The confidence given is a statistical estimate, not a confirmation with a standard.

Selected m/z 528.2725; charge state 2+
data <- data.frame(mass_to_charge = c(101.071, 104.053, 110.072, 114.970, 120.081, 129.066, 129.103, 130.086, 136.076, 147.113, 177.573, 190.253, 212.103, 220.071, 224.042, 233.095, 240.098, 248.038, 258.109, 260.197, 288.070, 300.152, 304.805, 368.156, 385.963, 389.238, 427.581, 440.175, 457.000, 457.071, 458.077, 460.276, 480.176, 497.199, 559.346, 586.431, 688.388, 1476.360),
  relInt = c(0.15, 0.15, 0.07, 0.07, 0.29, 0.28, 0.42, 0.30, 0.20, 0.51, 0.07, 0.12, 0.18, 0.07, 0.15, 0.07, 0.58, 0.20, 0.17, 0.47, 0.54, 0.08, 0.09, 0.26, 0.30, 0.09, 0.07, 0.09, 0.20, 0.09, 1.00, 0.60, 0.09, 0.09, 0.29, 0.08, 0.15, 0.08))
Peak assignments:
147.113,y1+ +K
260.197,y2+ +L
389.238,y3+ +E
460.276,y4+ +A
559.346,y5+ +V
688.388,y6+ +E
240.098,b2+ +[Gln->pyro-Glu]-QQ
368.156,b3+ +Q
497.199,b4+ +E
129.103,y1-H2O+
130.086,y1-NH3+
480.176,b4-NH3+
212.103,a2+
258.109,internal-QE
101.071,Imm-Q
What it could be:
#1 [Gln->pyro-Glu]-QQQEVAELK 99%
Modified residues: cyclisation to pyroglutamate on the N-terminus
Formula: C45H74N12O17
Error: +0.9 ppm
Cleavages seen: 7 of 8
Source protein: Uncharacterized ABC transporter ATP-binding protein YfmM (yfmM, O34512)
Location: 265-273
Species: Bacillus subtilis
Observed mass: 1054.530 Da
Order taken from the database: Q1-Q2

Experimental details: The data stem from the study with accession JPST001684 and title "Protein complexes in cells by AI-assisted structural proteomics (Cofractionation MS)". Sampled organism(s): Bacillus subtilis subsp. subtilis str. 168. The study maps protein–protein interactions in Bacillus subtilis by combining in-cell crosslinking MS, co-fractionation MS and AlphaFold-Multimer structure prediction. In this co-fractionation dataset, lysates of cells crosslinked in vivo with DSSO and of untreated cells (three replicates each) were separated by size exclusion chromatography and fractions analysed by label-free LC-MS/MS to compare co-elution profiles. Sample details: strain: 168. Peptides were generated by digestion with trypsin. Data were collected on Q Exactive.